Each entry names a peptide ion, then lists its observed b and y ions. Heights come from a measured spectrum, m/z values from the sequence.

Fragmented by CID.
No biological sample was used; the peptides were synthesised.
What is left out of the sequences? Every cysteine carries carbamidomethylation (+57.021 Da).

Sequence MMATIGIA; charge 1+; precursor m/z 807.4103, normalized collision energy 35
> 373.245,0.05 y4
> 435.173,0.05 b4
> 474.292,0.10 y5
> 545.329,0.05 y6
> 548.257,0.29 b5
> 605.279,0.27 b6
> 676.370,0.12 y7
> 718.363,1.00 b7

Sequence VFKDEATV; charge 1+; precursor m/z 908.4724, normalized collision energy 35
> 375.239,0.02 b3
> 419.214,0.02 y4
> 490.266,0.22 b4
> 619.309,0.31 b5
> 662.336,0.40 y6
> 690.346,0.85 b6
> 791.393,1.00 b7
> 809.404,0.12 y7

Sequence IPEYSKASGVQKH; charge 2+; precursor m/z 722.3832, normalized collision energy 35
> 284.172,0.04 y2
> 340.187,0.06 b3
> 395.211,0.01 b7²⁺
> 412.230,0.02 y3
> 503.250,0.08 b4
> 511.299,0.06 y4
> 516.772,0.01 b10²⁺
> 552.793,0.11 y10²⁺
> 568.320,0.14 y5
> 580.801,0.05 b11²⁺
> 590.282,0.10 b5
> 617.315,0.37 y11²⁺
> 644.848,0.28 b12²⁺
> 655.352,0.20 y6
> 665.841,1.00 y12²⁺
> 726.389,0.01 y7
> 789.414,0.03 b7
> 854.484,0.09 y8
> 876.446,0.08 b8
> 933.468,0.04 b9
> 941.516,0.12 y9
> 1032.536,0.20 b10
> 1104.580,0.13 y10
> 1160.595,0.17 b11
> 1233.622,0.05 y11
> 1288.690,0.57 b12

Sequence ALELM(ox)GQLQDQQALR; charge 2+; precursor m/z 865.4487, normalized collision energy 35
> 288.203,0.10 y2
> 314.171,0.06 b3
> 359.240,0.25 y3
> 427.255,0.07 b4
> 429.725,0.02 y7²⁺
> 487.299,0.28 y4
> 574.291,0.22 b5
> 615.357,0.46 y5
> 631.312,0.06 b6
> 652.325,0.10 y11²⁺
> 708.867,0.73 y12²⁺
> 730.384,0.83 y6
> 759.371,0.29 b7
> 773.388,0.24 y13²⁺
> 829.930,0.02 y14²⁺
> 858.443,0.46 y7
> 872.455,0.10 b8
> 971.527,0.74 y8
> 1000.513,0.38 b9
> 1099.585,0.15 y9
> 1115.540,0.23 b10
> 1156.607,1.00 y10
> 1243.599,0.18 b11
> 1303.642,0.34 y11
> 1371.657,0.21 b12
> 1416.726,0.04 y12
> 1442.694,0.14 b13
> 1545.769,0.02 y13
> 1555.778,0.27 b14